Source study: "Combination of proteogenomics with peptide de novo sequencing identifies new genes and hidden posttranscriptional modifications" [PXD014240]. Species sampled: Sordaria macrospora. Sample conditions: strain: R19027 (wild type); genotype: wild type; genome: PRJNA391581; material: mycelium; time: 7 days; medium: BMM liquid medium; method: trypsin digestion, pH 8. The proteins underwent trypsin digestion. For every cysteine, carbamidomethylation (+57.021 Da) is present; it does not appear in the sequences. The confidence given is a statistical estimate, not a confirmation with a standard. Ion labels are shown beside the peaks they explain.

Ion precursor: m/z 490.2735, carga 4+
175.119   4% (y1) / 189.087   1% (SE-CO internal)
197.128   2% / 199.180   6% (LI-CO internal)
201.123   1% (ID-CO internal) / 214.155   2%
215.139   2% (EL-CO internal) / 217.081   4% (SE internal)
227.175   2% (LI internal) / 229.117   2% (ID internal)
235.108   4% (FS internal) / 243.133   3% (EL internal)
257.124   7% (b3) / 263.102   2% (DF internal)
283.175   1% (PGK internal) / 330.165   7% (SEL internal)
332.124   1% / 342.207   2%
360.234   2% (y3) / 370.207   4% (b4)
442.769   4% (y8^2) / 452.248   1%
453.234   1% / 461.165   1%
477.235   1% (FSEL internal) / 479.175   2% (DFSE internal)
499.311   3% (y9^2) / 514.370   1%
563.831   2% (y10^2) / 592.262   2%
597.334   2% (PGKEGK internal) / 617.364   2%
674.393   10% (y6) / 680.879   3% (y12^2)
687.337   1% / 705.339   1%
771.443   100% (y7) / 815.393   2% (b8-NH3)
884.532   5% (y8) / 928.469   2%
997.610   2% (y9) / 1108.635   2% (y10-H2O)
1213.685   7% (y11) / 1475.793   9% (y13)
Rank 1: GAQLIDFSELIPGKEGKR (prob. 99%)
PTMs: none
Elemental formula: C87H144N24O27
Calculated mass: 1957.0633 Da
Matched intensity: 91%
Cleavages seen: 12 of 17
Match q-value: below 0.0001
From protein: arginine--tRNA ligase (SMACR_08028, A0A8S8ZRE2)
Protein positions: 435-452
Species: Sordaria macrospora
Neutral mass: 1957.065 Da